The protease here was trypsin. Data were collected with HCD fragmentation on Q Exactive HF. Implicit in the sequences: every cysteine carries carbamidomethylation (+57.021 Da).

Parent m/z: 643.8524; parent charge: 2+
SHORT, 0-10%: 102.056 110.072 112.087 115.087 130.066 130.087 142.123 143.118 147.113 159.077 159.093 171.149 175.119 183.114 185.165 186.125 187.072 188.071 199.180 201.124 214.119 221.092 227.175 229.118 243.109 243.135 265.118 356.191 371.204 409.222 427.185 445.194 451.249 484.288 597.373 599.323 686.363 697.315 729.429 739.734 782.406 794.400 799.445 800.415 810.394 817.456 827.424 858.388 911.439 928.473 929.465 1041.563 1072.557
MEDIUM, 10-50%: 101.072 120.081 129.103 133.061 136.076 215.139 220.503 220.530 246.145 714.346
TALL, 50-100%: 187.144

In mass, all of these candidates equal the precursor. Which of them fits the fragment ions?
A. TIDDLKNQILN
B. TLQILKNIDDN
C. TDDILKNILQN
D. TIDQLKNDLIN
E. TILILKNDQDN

Final answer: A, TIDDLKNQILN. Per candidate, the matched b and y ions number 10 for A, 3 for B, 5 for C, 6 for D and 3 for E.

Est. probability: 0.99
Labelled peaks: 101.072 immonium Q; 133.061 y1; 187.144 a2; 199.180 int. IL-CO; 215.139 b2; 227.175 int. IL; 229.118 y2-NH3; 243.109 int. NQ; 246.145 y2; 356.191 int. NQI; 371.204 int. KNQ; 427.185 b4-H2O; 445.194 b4; 484.288 int. LKNQ; 686.363 b6; 729.429 y6; 782.406 b7-H2O; 800.415 b7; 911.439 b8-NH3; 928.473 b8; 1041.563 b9; 1072.557 y9